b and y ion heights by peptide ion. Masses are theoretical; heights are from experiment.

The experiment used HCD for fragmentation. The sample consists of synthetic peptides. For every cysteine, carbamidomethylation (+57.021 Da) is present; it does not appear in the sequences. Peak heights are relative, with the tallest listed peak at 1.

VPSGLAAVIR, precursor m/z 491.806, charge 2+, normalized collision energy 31
```text
    (175.119 : 0.030) = y1
    (197.128 : 0.070) = b2
    (284.160 : 0.020) = b3
    (288.203 : 0.010) = y2
    (387.271 : 0.030) = y3
    (442.272 : 1.000) = y9^2
    (454.266 : 0.010) = b5
    (458.309 : 0.090) = y4
    (529.346 : 0.210) = y5
    (596.340 : 0.010) = b7
    (642.430 : 0.040) = y6
    (699.451 : 0.220) = y7
    (786.483 : 0.560) = y8
    (883.536 : 0.140) = y9
```

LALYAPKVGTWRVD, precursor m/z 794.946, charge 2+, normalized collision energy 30
```text
    (185.128 : 0.300) = b2
    (233.113 : 0.060) = y2
    (298.213 : 0.340) = b3
    (461.276 : 0.100) = b4
    (529.293 : 0.310) = y9^2
    (532.313 : 0.070) = b5
    (564.812 : 0.090) = y10^2
    (646.343 : 0.140) = y11^2
    (678.893 : 0.070) = b12^2
    (702.885 : 0.230) = y12^2
    (728.427 : 0.060) = b13^2
    (733.363 : 0.230) = y6
    (738.404 : 0.130) = y13^2
    (832.431 : 0.150) = y7
    (960.526 : 0.060) = y8
    (1057.579 : 1.000) = y9
    (1128.616 : 0.330) = y10
    (1291.679 : 0.180) = y11
```

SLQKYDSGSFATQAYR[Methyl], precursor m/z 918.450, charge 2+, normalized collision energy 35
```text
    (189.135 : 0.170) = y1
    (201.123 : 0.280) = b2
    (329.182 : 0.080) = b3
    (423.235 : 0.090) = y3
    (620.340 : 0.150) = b5
    (652.341 : 0.150) = y5
    (723.378 : 0.160) = y6
    (735.367 : 0.040) = b6
    (754.362 : 0.220) = y13^2
    (870.447 : 0.210) = y7
    (957.479 : 0.180) = y8
    (1014.500 : 0.410) = y9
    (1101.532 : 0.810) = y10
    (1216.559 : 0.970) = y11
    (1379.623 : 1.000) = y12
    (1507.718 : 0.240) = y13
```

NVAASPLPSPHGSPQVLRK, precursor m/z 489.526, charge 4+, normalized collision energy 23
```text
    (214.119 : 0.340) = b2
    (285.156 : 0.120) = b3
    (356.193 : 0.040) = b4
    (370.742 : 0.020) = y6^2
    (434.914 : 0.090) = y12^3
    (443.225 : 0.030) = b5
    (472.609 : 0.040) = y13^3
    (504.960 : 0.600) = y14^3
    (533.970 : 0.560) = y15^3
    (557.649 : 0.040) = y16^3
    (559.825 : 0.070) = y10^2
    (581.328 : 0.080) = y17^3
    (603.341 : 0.040) = y11^2
    (651.867 : 1.000) = y12^2
    (653.362 : 0.020) = b7
    (708.410 : 0.080) = y13^2
    (740.478 : 0.020) = y6
    (756.936 : 0.500) = y14^2
    (800.452 : 0.160) = y15^2
    (835.970 : 0.010) = y16^2
```

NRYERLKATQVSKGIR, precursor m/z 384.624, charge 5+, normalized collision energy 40
```text
    (175.119 : 0.960) = y1
    (237.163 : 0.030) = y4^2
    (263.164 : 0.020) = y7^3
    (271.151 : 0.090) = b2
    (280.679 : 0.060) = y5^2
    (288.203 : 0.220) = y2
    (330.214 : 0.020) = y6^2
    (344.530 : 0.020) = b8^3
    (345.224 : 1.000) = y3
    (360.183 : 0.340) = b5^2
    (378.212 : 0.030) = b9^3
    (416.725 : 0.160) = b6^2
    (434.215 : 0.040) = b3
    (473.319 : 0.170) = y4
    (480.285 : 0.030) = y9^2
    (480.772 : 0.210) = b7^2
    (516.291 : 0.040) = b8^2
    (560.352 : 0.360) = y5
    (563.257 : 0.090) = b4
    (566.815 : 0.050) = b9^2
    (630.844 : 0.060) = b10^2
    (659.420 : 0.070) = y6
    (719.358 : 0.020) = b5
    (832.442 : 0.040) = b6
```

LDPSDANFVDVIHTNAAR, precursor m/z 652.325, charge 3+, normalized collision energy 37
```text
    (175.119 : 0.210) = y1
    (229.118 : 0.170) = b2
    (246.156 : 0.040) = y2
    (317.193 : 0.090) = y3
    (326.171 : 0.150) = b3
    (335.175 : 0.280) = y6^2
    (391.717 : 0.060) = y7^2
    (431.236 : 0.180) = y4
    (441.251 : 0.040) = y8^2
    (498.765 : 0.120) = y9^2
    (532.284 : 0.670) = y5
    (548.299 : 0.140) = y10^2
    (621.833 : 0.080) = y11^2
    (669.343 : 1.000) = y6
    (678.855 : 0.060) = y12^2
    (771.887 : 0.040) = y14^2
    (782.427 : 0.600) = y7
    (815.403 : 0.060) = y15^2
    (881.495 : 0.340) = y8
    (996.522 : 0.890) = y9
    (1095.591 : 0.480) = y10
    (1242.659 : 0.170) = y11
    (1356.702 : 0.040) = y12
```

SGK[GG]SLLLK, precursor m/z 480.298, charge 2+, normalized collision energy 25
```text
    (145.061 : 0.120) = b2
    (147.113 : 0.730) = y1
    (260.197 : 0.550) = y2
    (350.703 : 0.010) = b6^2
    (373.281 : 0.290) = y3
    (387.199 : 0.690) = b3
    (408.271 : 0.750) = y6^2
    (436.782 : 0.490) = y7^2
    (474.231 : 0.090) = b4
    (486.365 : 0.140) = y4
    (573.397 : 1.000) = y5
    (587.315 : 0.180) = b5
    (700.399 : 0.440) = b6
    (813.483 : 0.580) = b7
    (815.535 : 0.190) = y6
    (872.556 : 0.050) = y7
```

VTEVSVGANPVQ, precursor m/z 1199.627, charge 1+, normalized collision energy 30
```text
    (147.076 : 0.220) = y1
    (201.123 : 0.070) = b2
    (246.145 : 0.090) = y2
    (330.166 : 0.260) = b3
    (343.198 : 1.000) = y3
    (457.241 : 0.340) = y4
    (516.266 : 0.110) = b5
    (528.278 : 0.080) = y5
    (585.299 : 0.040) = y6
    (615.335 : 0.040) = b6
    (672.356 : 0.050) = b7
    (684.367 : 0.090) = y7
    (743.393 : 0.040) = b8
    (771.400 : 0.070) = y8
    (857.436 : 0.060) = b9
```

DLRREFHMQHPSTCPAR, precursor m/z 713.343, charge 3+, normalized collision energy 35
```text
    (175.119 : 0.400) = y1
    (335.685 : 0.040) = b5^2
    (343.209 : 0.070) = y3
    (385.219 : 0.030) = b3
    (394.690 : 0.110) = y7^2
    (409.219 : 0.020) = b6^2
    (463.219 : 0.080) = y8^2
    (477.749 : 0.080) = b7^2
    (503.239 : 0.040) = y4
    (541.320 : 0.030) = b4
    (543.269 : 0.100) = b8^2
    (592.769 : 0.030) = y10^2
    (607.298 : 0.200) = b9^2
    (675.828 : 0.220) = b10^2
    (691.319 : 0.140) = y6
    (734.832 : 0.030) = y12^2
    (788.372 : 1.000) = y7
    (818.394 : 0.030) = b13^2
    (877.404 : 0.040) = y14^2
    (925.431 : 0.160) = y8
    (954.490 : 0.020) = b7
    (982.454 : 0.040) = b16^2
    (1053.489 : 0.050) = y9
    (1184.530 : 0.030) = y10
    (1213.589 : 0.020) = b9
```

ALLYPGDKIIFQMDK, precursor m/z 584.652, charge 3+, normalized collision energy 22
```text
    (147.113 : 0.020) = y1
    (185.128 : 0.300) = b2
    (298.213 : 0.180) = b3
    (461.276 : 0.040) = b4
    (521.239 : 0.010) = y4
    (597.813 : 0.020) = y10^2
    (646.339 : 0.820) = y11^2
    (668.307 : 0.060) = y5
    (727.871 : 0.460) = y12^2
    (781.391 : 0.030) = y6
    (784.413 : 1.000) = y13^2
    (840.955 : 0.020) = y14^2
    (858.472 : 0.010) = b8
    (971.556 : 0.020) = b9
    (1291.672 : 0.010) = y11
```

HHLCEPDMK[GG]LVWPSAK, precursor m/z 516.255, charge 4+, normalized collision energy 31
```text
    (147.113 : 0.130) = y1
    (201.621 : 0.130) = y4^2
    (218.150 : 0.090) = y2
    (274.624 : 0.150) = b4^2
    (275.125 : 0.240) = b2
    (294.661 : 0.030) = y5^2
    (305.182 : 0.170) = y3
    (339.145 : 0.200) = b5^2
    (387.671 : 0.040) = b6^2
    (388.209 : 0.100) = b3
    (402.235 : 1.000) = y4
    (430.229 : 0.040) = y10^3
    (445.185 : 0.160) = b7^2
    (548.240 : 0.140) = b4
    (588.314 : 0.480) = y5
    (631.774 : 0.090) = b9^2
    (642.318 : 0.030) = y15^3
    (677.282 : 0.360) = b5
    (687.382 : 0.230) = y6
    (688.316 : 0.090) = b10^2
    (693.366 : 0.150) = y11^2
    (737.850 : 0.090) = b11^2
    (800.466 : 0.160) = y7
    (889.362 : 0.170) = b7
    (1020.403 : 0.110) = b8
```

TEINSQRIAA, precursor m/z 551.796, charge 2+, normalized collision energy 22
```text
    (161.092 : 0.210) = y2
    (231.098 : 1.000) = b2
    (274.176 : 0.060) = y3
    (344.182 : 0.270) = b3
    (415.212 : 0.260) = b7^2
    (430.277 : 0.120) = y4
    (436.751 : 0.400) = y8^2
    (458.225 : 0.080) = b4
    (471.754 : 0.500) = b8^2
    (501.272 : 0.040) = y9^2
    (507.272 : 0.830) = b9^2
    (545.257 : 0.050) = b5
    (558.336 : 0.130) = y5
    (645.368 : 0.320) = y6
    (673.315 : 0.030) = b6
    (759.411 : 0.820) = y7
    (829.416 : 0.150) = b7
    (872.495 : 0.870) = y8
    (942.500 : 0.270) = b8
    (1001.537 : 0.020) = y9
```